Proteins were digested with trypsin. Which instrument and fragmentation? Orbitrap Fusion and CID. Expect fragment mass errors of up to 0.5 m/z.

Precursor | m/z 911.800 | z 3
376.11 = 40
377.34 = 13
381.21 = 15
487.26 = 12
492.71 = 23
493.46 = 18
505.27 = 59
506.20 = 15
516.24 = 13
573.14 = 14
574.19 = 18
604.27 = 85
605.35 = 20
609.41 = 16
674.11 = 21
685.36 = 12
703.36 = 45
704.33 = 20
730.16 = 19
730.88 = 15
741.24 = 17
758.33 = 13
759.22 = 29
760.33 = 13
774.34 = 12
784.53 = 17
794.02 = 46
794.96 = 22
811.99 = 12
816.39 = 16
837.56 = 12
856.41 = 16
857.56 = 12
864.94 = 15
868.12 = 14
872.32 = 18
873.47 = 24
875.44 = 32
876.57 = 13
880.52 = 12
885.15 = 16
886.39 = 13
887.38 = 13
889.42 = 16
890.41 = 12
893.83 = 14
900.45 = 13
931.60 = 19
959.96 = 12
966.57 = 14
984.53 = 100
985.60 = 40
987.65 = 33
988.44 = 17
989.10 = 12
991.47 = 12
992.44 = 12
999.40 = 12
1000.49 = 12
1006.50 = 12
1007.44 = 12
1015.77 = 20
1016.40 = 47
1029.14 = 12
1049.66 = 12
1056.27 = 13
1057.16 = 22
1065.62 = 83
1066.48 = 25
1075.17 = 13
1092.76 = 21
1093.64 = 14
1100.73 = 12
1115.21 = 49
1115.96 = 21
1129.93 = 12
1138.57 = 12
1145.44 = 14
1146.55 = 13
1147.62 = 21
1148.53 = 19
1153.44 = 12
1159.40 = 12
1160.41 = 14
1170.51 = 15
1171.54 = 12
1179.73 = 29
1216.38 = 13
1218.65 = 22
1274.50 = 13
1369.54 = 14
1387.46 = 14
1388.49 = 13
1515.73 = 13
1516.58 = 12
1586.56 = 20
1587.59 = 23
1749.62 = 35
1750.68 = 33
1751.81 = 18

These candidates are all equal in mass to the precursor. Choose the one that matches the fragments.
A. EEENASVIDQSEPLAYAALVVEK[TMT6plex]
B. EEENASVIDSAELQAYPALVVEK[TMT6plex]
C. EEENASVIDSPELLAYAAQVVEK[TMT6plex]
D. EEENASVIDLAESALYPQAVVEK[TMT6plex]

Option B, EEENASVIDSAELQAYPALVVEK[TMT6plex].

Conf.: 99%
Labelled peaks:
984.53: y7
604.27: y3
1065.62: b20^2
505.27: y2
1115.21: b21^2
1016.40: b19^2
794.02: b15^2
703.36: y4
376.11: y1
985.60: y7 isotope
1749.62: b16
987.65: y16^2
1750.68: b16 isotope
875.44: b16^2
759.22: b7
1179.73: b22^2
492.71: y7^2
1587.59: b15 isotope
1218.65: y9
1147.62: y8
1586.56: b15
704.33: y4 isotope
605.35: y3 isotope
931.60: y15^2
1148.53: y8 isotope
872.32: b8
741.24: b7-H2O
816.39: y5
1170.51: b22-H2O^2
730.88: y11^2
506.20: y2 isotope
1145.44: b11
966.57: y7-H2O
1369.54: b13-H2O
1387.46: b13
573.14: b5
758.33: b14^2
1274.50: b12
760.33: b7 isotope
887.38: y6
1388.49: b13 isotope
1146.55: b11 isotope
487.26: y2-H2O
685.36: y4-H2O or b13-H2O^2